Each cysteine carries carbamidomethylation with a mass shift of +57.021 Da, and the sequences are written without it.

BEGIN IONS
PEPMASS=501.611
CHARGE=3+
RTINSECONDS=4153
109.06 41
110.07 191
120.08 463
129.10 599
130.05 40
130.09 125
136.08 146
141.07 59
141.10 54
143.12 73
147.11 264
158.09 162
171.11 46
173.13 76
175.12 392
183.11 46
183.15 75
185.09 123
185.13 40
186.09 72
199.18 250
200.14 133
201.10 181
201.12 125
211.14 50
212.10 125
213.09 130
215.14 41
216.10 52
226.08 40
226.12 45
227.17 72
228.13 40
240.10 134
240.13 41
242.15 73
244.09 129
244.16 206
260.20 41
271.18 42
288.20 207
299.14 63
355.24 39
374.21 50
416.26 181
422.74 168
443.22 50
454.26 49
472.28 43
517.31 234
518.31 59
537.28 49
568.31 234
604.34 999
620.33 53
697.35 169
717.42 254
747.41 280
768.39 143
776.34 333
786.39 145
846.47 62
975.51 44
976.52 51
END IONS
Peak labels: 604.34 y5, 175.12 y1, 717.42 y6, 568.31 b5-H2O, 517.31 y4, 288.20 y2, 416.26 y3, 697.35 b6-H2O, 158.09 y1-NH3, 786.39 b7, 768.39 b7-H2O, 213.09 b2-H2O, 443.22 internal KNEA, 454.26 b4-H2O, 472.28 b4, 271.18 y2-NH3
Rank 1: ETLKNEALSTQLR
Conf.: very high
PTMs: none
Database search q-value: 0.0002
Organism: Mus musculus
Measured neutral mass: 1501.811 Da

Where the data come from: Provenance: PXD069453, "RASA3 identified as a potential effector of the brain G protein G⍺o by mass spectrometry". Taxon: Mus musculus. Recorded for this sample: material: whole brain lysate immunoprecipitate; treatment: control IgG IP; extract: gel plug in-gel tryptic digest. Enzymatic digestion was performed using trypsin. Run on Q Exactive Plus.